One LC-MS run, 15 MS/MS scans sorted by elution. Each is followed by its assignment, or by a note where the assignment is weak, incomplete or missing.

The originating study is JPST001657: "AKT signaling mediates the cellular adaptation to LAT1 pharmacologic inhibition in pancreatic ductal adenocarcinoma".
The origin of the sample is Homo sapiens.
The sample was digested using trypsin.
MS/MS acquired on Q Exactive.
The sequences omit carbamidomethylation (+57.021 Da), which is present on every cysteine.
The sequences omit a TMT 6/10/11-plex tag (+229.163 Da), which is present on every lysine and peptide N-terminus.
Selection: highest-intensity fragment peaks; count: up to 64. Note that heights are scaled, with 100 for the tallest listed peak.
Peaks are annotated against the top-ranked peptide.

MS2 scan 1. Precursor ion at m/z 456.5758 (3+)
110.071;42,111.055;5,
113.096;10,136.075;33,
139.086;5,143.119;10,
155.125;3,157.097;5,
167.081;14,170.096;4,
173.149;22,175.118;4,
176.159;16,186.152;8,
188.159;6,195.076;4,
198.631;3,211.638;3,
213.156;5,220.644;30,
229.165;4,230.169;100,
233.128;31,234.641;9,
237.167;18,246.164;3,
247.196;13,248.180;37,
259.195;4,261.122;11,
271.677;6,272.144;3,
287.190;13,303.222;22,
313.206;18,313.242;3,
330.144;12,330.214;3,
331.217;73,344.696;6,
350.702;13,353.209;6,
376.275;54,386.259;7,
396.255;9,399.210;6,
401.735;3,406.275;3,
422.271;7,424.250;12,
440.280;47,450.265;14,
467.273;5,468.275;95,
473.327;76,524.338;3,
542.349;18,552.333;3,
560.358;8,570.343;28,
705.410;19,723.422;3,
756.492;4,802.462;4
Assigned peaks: 110.071 (imm(H)); 136.075 (imm(Y)); 230.169 (cleaved tag); 233.128 (int. PY-CO); 234.641 (b2++); 237.167 (y2++); 261.122 (int. PY); 271.677 (y3-H3PO4++); 303.222 (a1+); 331.217 (b1+); 353.209 (y4-H3PO4++); 376.275 (y1+); 399.210 (b5-H3PO4++); 401.735 (y5-H3PO4++); 440.280 (a2+); 450.265 (b2-H2O+); 468.275 (b2+); 473.327 (y2+); 542.349 (y3-H3PO4+); 705.410 (y4-H3PO4+); 802.462 (y5-H3PO4+)
Top hit: THPYS(ph)PK (99%)
Modified residues: phosphorylation on S5; Explained intensity: 64%; Precursor neutral mass: 1366.706 Da

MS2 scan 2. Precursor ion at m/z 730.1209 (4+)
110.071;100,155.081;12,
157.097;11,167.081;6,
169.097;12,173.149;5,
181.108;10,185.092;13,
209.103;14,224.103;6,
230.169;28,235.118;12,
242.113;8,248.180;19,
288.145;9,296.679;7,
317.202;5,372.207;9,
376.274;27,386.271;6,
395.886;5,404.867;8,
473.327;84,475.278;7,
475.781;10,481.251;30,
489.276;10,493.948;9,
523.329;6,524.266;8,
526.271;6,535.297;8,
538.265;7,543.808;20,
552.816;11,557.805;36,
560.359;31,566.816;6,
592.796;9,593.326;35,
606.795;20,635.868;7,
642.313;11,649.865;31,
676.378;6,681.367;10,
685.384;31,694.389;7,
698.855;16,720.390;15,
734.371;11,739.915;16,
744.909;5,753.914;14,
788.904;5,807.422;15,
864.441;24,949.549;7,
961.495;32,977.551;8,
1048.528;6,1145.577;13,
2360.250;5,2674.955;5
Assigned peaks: 110.071 (imm(H)); 155.081 (int. PG); 157.097 (int. PS-CO); 167.081 (int. PS-H2O); 169.097 (int. PA); 181.108 (int. HA-CO); 185.092 (int. PS); 209.103 (int. HA); 224.103 (int. SPG-H2O); 230.169 (cleaved tag); 235.118 (int. HP); 242.113 (int. SPG); 296.679 (b3-H3PO4++); 376.274 (y1+); 386.271 (b1+); 404.867 (b8+++); 473.327 (y2+); 481.251 (y7++); 489.276 (b7-H3PO4++); 523.329 (b2+); 538.265 (b7++); 557.805 (b8-H3PO4++); 560.359 (y3+); 593.326 (b9-H3PO4++); 606.795 (b8++); 642.313 (b9++); 649.865 (b10-H3PO4++); 685.384 (b11-H3PO4++); 698.855 (b10++); 720.390 (y4+); 734.371 (b11++); 753.914 (b12-H3PO4++); 807.422 (y5+); 864.441 (y6+); 961.495 (y7+); 977.551 (b7-H3PO4+); 1048.528 (y8+); 1145.577 (y9+)
Top hit: RHS(ph)ASNLHALAHPAPSPGSCSPK (95%); or RHSAS(ph)NLHALAHPAPSPGSCSPK (5%)
The fragments leave the site open.
Modified residues: phosphorylation on S3; Explained intensity: 78%; Taxon: Homo sapiens; Precursor neutral mass: 2916.454 Da

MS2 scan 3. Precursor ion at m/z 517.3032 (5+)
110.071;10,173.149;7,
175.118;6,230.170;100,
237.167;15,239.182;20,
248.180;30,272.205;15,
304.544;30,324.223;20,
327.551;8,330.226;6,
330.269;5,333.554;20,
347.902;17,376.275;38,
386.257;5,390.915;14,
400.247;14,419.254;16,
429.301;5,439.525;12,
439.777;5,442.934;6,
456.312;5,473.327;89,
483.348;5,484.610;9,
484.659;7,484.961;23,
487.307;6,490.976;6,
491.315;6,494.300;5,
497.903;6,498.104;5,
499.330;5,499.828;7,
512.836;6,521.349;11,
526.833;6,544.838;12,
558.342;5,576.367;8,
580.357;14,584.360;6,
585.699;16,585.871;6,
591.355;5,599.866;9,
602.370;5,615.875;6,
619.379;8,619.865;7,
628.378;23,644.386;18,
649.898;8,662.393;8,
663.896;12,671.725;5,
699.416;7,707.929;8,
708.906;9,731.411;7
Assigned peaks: -
Top hit: no reliable match
Precursor neutral mass: 2581.480 Da

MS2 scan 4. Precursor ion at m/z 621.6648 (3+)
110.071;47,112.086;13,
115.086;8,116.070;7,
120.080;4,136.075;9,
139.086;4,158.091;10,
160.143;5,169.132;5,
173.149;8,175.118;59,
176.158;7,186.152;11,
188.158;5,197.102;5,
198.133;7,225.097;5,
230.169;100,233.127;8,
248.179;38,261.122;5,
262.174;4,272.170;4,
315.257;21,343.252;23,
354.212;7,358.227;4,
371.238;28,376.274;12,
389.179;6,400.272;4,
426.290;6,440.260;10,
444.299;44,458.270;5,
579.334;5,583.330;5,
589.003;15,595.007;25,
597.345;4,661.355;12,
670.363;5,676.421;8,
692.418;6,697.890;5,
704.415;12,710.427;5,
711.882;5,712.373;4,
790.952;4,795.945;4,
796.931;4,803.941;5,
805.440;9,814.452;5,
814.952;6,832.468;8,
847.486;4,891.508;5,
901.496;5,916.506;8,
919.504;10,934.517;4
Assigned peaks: -
Top hit: unknown
Precursor neutral mass: 1861.973 Da

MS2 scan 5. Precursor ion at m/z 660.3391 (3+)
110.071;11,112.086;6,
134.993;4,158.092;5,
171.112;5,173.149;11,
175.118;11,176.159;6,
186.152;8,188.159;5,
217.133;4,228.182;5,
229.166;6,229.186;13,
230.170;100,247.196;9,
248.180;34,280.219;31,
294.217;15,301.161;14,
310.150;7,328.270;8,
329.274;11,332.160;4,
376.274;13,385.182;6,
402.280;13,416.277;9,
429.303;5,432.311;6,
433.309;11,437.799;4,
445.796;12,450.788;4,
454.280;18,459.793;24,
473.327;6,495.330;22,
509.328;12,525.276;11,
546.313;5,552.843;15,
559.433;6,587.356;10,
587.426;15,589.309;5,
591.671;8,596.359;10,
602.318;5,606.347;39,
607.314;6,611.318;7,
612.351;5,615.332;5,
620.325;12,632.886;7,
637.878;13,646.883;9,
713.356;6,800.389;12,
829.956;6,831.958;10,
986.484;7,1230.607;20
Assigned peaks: 112.086 (imm(R-NH3)); 158.092 (y1-NH3+); 175.118 (y1+); 230.170 (cleaved tag); 294.217 (b1++); 416.277 (b3++); 450.788 (b4-H2O++); 459.793 (b4++); 509.328 (b5++); 552.843 (b6++); 559.433 (a1+); 587.356 (b7-H2O++); 587.426 (b1+); 596.359 (b7++); 637.878 (b8-H3PO4++)
Top hit: KPFSVSST(ph)PTM(ox)SR (60%); or KPFSVSS(ph)TPTM(ox)SR (15%); or KPFSVSSTPTM(ox)S(ph)R (10%); or KPFSVSSTPT(ph)M(ox)SR (10%)
The fragments leave the site open.
Taxon: Homo sapiens; Precursor neutral mass: 1977.995 Da

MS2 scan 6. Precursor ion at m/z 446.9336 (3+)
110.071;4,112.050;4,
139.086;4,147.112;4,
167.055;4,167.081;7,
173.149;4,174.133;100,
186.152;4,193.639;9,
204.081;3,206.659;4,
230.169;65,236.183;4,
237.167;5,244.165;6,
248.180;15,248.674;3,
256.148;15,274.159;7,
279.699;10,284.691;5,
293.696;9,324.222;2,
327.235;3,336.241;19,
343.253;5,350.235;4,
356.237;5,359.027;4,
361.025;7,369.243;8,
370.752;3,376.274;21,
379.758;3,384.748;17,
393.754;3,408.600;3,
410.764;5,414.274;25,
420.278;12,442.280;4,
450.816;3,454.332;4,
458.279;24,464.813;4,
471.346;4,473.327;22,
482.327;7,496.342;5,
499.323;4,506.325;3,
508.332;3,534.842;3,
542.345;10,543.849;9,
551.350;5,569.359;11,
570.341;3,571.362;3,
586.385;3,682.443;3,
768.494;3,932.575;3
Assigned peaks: 230.169 (cleaved tag); 237.167 (y2++); 284.691 (b3-H2O++); 293.696 (b3++); 343.253 (b1+); 350.235 (b4++); 376.274 (y1+); 384.748 (b5-H3PO4++); 414.274 (precursor-H3PO4+++); 473.327 (y2+); 482.327 (b2-NH3+); 542.345 (y3-H3PO4+); 569.359 (b3-NH3+); 586.385 (b3+); 682.443 (b4-NH3+); 768.494 (b5-H3PO4+)
Top hit: LRSLS(ph)PK (50%); or RLSLS(ph)PK (10%)
The evidence is split between these peptides.
Precursor neutral mass: 1337.779 Da

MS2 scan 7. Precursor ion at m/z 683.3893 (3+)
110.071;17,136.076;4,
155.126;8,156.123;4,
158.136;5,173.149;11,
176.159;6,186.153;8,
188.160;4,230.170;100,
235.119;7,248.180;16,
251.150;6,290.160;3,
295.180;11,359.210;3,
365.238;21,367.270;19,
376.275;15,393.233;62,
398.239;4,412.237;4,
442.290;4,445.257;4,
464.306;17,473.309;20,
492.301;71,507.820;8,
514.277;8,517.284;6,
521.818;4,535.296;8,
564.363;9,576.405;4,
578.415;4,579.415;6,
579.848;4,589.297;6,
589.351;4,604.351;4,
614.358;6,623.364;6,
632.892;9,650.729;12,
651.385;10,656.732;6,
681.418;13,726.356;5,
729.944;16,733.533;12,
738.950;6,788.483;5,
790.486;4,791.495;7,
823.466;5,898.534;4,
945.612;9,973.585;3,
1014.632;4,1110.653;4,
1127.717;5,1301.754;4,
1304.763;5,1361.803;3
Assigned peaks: 110.071 (imm(H)); 136.076 (imm(Y)); 230.170 (cleaved tag); 235.119 (int. PH); 251.150 (int. HL); 365.238 (a1+); 367.270 (y2++); 376.275 (y1+); 393.233 (b1+); 412.237 (b5++); 445.257 (int. PPHL); 464.306 (a2+); 473.309 (y4++); 492.301 (b2+); 507.820 (y5-H3PO4++); 564.363 (y6-H3PO4++); 589.351 (b3+); 604.351 (y6-H2O++); 632.892 (y7-H3PO4++); 650.729 (precursor-H3PO4+++); 681.418 (y8-H3PO4++); 729.944 (y9-H3PO4++); 733.533 (y2+); 823.466 (b5+); 945.612 (y4+); 1014.632 (y5-H3PO4+); 1127.717 (y6-H3PO4+)
Top hit: YVPPHLS(ph)PDKK (99%)
Modified residues: phosphorylation on S7; Explained intensity: 69%; Taxon: Homo sapiens; Precursor neutral mass: 2047.146 Da

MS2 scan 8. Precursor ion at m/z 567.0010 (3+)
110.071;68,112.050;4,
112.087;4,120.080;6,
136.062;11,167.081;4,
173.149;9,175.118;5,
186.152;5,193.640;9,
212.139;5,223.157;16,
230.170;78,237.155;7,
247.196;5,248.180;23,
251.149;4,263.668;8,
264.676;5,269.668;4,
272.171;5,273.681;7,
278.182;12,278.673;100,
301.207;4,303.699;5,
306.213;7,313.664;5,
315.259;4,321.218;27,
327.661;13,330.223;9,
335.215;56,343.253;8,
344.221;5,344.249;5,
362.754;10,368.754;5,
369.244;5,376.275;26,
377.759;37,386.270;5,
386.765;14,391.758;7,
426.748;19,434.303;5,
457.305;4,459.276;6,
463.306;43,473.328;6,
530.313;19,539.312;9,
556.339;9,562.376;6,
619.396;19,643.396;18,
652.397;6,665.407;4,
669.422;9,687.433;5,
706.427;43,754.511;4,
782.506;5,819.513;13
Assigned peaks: 112.087 (imm(R-NH3)); 193.640 (b1++); 230.170 (cleaved tag); 237.155 (b2++); 278.673 (b3-H3PO4++); 327.661 (b3++); 335.215 (b4-H3PO4++); 376.275 (y1+); 386.270 (b1+); 391.758 (b5-H3PO4++); 463.306 (y2+); 556.339 (b3-H3PO4+); 562.376 (y3+); 619.396 (y4+); 669.422 (b4-H3PO4+); 706.427 (y5+); 782.506 (b5-H3PO4+); 819.513 (y6+)
Top hit: RST(ph)LIISGVSK (90%); or RS(ph)TLIISGVSK (5%)
The fragments leave the site open.
Modified residues: phosphorylation on T3; Explained intensity: 50%; Taxon: Homo sapiens; Precursor neutral mass: 1697.981 Da

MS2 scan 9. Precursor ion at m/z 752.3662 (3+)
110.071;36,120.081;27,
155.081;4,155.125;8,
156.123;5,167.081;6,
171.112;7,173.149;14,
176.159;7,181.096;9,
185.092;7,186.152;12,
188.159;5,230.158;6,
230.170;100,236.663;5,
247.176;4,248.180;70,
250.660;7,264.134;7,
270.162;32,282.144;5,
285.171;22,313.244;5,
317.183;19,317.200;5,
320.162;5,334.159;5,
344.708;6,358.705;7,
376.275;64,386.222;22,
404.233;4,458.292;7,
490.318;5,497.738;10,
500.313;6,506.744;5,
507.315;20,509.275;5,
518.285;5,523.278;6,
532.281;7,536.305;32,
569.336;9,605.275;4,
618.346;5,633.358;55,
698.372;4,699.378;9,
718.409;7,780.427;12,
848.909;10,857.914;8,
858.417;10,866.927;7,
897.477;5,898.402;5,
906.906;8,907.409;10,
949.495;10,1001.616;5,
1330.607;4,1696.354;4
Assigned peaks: 120.081 (imm(F)); 230.170 (cleaved tag); 250.660 (b2++); 285.171 (b3-H3PO4++); 334.159 (b3++); 358.705 (b4-H3PO4++); 376.275 (y1+); 497.738 (b6-H2O++); 500.313 (b2+); 506.744 (b6++); 507.315 (y2+); 523.278 (b7-H3PO4++); 569.336 (b3-H3PO4+); 618.346 (y3-NH3+); 718.409 (y4-CH4SO+); 949.495 (y7-CH4SO+)
Top hit: NRS(ph)FPTMVGSSM(ox)QMK (25%)
Precursor neutral mass: 2254.077 Da

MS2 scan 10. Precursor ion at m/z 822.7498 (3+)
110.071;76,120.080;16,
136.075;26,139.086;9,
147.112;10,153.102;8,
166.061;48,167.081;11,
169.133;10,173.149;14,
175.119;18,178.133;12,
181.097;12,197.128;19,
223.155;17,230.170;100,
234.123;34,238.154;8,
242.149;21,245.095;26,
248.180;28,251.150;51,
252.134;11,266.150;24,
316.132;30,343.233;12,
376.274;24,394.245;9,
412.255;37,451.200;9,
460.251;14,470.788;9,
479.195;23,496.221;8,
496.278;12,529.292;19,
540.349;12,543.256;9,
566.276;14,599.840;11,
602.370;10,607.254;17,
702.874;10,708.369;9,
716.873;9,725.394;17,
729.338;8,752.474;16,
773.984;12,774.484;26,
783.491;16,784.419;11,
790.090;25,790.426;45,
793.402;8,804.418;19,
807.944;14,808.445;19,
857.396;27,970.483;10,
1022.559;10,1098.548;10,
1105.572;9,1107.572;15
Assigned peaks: -
Top hit: no peptide assigned
Precursor neutral mass: 2465.228 Da

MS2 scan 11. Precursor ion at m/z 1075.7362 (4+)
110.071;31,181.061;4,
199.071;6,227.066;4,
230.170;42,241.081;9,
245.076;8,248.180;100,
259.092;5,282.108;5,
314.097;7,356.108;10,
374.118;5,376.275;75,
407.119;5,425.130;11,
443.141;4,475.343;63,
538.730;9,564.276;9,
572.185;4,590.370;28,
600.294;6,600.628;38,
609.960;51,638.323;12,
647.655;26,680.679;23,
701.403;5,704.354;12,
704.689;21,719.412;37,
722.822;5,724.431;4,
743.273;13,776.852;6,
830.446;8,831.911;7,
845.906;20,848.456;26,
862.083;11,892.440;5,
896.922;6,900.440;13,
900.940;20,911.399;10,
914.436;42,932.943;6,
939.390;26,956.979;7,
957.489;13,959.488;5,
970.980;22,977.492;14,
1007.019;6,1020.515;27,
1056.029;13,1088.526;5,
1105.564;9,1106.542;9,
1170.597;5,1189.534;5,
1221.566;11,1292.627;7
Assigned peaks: -
Top hit: unknown
Precursor neutral mass: 4298.916 Da

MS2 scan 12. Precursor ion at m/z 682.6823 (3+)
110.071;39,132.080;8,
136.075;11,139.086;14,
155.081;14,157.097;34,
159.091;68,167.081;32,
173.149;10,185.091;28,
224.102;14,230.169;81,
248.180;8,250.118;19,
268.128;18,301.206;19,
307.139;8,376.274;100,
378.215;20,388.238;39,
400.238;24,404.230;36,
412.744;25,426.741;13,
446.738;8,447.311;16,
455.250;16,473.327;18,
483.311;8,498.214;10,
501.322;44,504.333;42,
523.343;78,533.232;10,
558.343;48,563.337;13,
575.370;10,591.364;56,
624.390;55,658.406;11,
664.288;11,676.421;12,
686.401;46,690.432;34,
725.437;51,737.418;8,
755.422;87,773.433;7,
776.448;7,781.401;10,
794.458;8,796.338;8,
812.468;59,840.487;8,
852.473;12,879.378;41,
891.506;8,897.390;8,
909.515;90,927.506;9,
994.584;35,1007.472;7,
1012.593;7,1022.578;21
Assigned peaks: -
Top hit: unknown
Precursor neutral mass: 2045.025 Da

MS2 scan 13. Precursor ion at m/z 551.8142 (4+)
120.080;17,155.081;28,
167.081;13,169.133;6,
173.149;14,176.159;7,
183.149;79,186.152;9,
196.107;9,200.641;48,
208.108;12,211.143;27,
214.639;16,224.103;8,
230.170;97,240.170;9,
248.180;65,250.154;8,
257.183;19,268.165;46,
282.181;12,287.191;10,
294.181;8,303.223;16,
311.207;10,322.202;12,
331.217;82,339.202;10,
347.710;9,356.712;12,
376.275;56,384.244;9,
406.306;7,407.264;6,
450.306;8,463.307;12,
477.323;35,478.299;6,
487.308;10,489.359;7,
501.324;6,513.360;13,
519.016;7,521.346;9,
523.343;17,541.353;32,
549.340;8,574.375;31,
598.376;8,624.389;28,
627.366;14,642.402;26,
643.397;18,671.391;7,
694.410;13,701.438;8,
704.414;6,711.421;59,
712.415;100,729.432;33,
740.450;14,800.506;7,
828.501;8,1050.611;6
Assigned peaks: 230.170 (cleaved tag); 268.165 (int. PLG); 282.181 (int. PLA); 303.223 (a1+); 322.202 (y4-H3PO4++); 331.217 (b1+); 339.202 (int. GPLA); 376.275 (y1+); 477.323 (y2+); 478.299 (int. PLGPL); 513.360 (a3+); 523.343 (b3-H2O+); 541.353 (b3+); 549.340 (int. PLGPLA); 574.375 (y3+); 624.389 (b4-H2O+); 642.402 (b4+); 643.397 (y4-H3PO4+); 701.438 (a5+); 711.421 (b5-H2O+); 729.432 (b5+); 800.506 (a6+); 828.501 (b6+)
Top hit: TPITSVPLGPLASS(ph)PTK (98%)
Modified residues: phosphorylation on S14; Explained intensity: 49%; Taxon: Homo sapiens; Precursor neutral mass: 2203.228 Da

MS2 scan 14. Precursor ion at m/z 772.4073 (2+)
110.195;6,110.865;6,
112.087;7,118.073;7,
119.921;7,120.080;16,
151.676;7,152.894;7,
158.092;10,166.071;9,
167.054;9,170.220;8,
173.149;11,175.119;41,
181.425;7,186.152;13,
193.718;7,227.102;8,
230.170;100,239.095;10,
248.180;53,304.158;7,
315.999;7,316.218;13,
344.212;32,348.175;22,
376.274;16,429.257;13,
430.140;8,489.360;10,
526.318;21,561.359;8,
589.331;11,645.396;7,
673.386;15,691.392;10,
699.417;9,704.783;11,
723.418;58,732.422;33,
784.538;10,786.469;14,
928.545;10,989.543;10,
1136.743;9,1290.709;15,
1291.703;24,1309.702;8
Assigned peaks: 112.087 (imm(R-NH3)); 120.080 (imm(F)); 158.092 (y1-NH3+); 175.119 (y1+); 230.170 (cleaved tag); 304.158 (y2+); 316.218 (a1+); 344.212 (b1+); 526.318 (b3-H3PO4+); 589.331 (y5+); 673.386 (b4-H3PO4+); 723.418 (precursor-H3PO4++); 786.469 (b5-H3PO4+); 928.545 (b7-H3PO4+); 989.543 (y9-H3PO4+)
Top hit: NLS(ph)FIAALTER (99%)
Modified residues: phosphorylation on S3; Explained intensity: 48%; Taxon: Homo sapiens; Precursor neutral mass: 1542.800 Da

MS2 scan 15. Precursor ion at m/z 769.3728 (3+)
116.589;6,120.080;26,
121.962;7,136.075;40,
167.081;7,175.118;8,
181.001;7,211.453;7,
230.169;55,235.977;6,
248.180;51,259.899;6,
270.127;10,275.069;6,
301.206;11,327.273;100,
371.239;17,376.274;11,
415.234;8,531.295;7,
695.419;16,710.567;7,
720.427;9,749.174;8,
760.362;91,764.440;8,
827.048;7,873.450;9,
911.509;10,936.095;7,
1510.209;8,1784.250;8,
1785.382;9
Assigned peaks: 120.080 (imm(F)); 136.075 (imm(Y)); 175.118 (y1+); 230.169 (cleaved tag); 301.206 (b1+); 371.239 (y3+); 531.295 (b3+); 695.419 (y6+); 760.362 (b5+); 764.440 (y7-H3PO4+); 873.450 (b6+); 911.509 (y8-H3PO4+)
Top hit: ATENDIYNFFS(ph)PLNPVR (90%)
Modified residues: phosphorylation on S11; Explained intensity: 50%; Precursor neutral mass: 2305.097 Da